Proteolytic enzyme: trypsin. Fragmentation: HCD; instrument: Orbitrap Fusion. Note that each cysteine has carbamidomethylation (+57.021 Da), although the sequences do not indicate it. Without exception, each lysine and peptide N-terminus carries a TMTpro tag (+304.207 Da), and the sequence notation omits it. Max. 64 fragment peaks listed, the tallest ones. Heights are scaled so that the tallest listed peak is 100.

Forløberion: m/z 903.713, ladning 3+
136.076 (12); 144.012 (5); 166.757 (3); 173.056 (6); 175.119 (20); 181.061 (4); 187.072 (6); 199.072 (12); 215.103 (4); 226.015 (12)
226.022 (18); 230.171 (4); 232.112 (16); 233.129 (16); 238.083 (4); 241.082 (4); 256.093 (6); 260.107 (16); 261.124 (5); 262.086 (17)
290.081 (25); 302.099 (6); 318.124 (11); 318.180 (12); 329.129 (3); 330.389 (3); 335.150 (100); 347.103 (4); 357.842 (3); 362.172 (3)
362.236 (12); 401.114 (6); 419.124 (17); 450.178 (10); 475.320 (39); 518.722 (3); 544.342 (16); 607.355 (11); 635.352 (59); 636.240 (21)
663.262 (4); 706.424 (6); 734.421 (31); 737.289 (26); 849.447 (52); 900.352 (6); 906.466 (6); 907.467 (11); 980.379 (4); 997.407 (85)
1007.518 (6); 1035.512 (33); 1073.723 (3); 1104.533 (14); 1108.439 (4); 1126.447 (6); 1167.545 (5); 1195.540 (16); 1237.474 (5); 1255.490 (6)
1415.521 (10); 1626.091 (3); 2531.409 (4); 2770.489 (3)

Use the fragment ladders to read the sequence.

The neutral mass calculated from the precursor m/z 903.713 and charge 3+ is 2708.117 Da.

y series read C-terminus first; origin at water plus a proton (19.018):
y1 175.119: +156.101 = R
y2 335.150: +160.031 = C(+57.02)
y3 450.178: +115.028 = D
y 636.240: +186.062 = tentatively W, or A + D, or E + G, order unknown
y 737.289: +101.049 = T
y 900.352: +163.063 = Y
y 997.407: +97.055 = P
y 1126.447: +129.040 = E
y 1255.490: +129.043 = E
y 1415.521: +160.031 = C(+57.02)
Whole peptide (MH+) minus the last y ion: 1293.60 = residues not identified by this step

b series, N-terminal residue first, counted from a proton (1.007):
b1 362.236: +361.229 = G with the terminal +304.21
b2 475.320: +113.084 = L/I
b3 635.352: +160.032 = C(+57.02)
b4 734.421: +99.069 = V
b5 849.447: +115.026 = D
b6 906.466: +57.019 = G
b7 1035.512: +129.046 = E
b8 1195.540: +160.028 = C(+57.02)

The complement of y 1415.521 lies 99.07 from b 1195.540: V

Reading, N- to C-terminus: GLCVDGECVCEEPYT[186.062 Da]DCR (unresolved stretches are given as masses). Each L may be isoleucine.

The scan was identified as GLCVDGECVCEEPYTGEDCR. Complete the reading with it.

- GE: calculated 186.064, observed 186.062
Calculated mass 2708.115 Da; observed 2708.117 Da.

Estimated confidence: confident
Fragment ions: y(1) = 175.12; y(2) = 335.15; y(3) = 450.18; y(5) = 636.24; y(6) = 737.29; y(7) = 900.35; y(8) = 997.41; y(9) = 1126.45; y(10) = 1255.49; y(11) = 1415.52; b(1) = 362.24; b(2) = 475.32; b(3) = 635.35; b(4) = 734.42; b(5) = 849.45; b(6) = 906.47; b(7) = 1035.51; b(8) = 1195.54; y(2)-NH3 = 318.12; y(8)-NH3 = 980.38; y(9)-H2O = 1108.44; y(10)-H2O = 1237.47; a(3) = 607.36; a(4) = 706.42; a(7) = 1007.52; a(8) = 1167.55; internal DG = 173.06; internal GE = 187.07; internal VD = 215.10; internal CV-CO = 232.11; internal PY-CO = 233.13; internal CV = 260.11; internal PY = 261.12; internal EC-CO = 262.09; internal EC = 290.08; internal DGE = 302.10; internal GEC = 347.10; internal PYT = 362.17; internal CEE-H2O = 401.11; internal CEE = 419.12; internal PYTGED = 663.26; imm Y = 136.08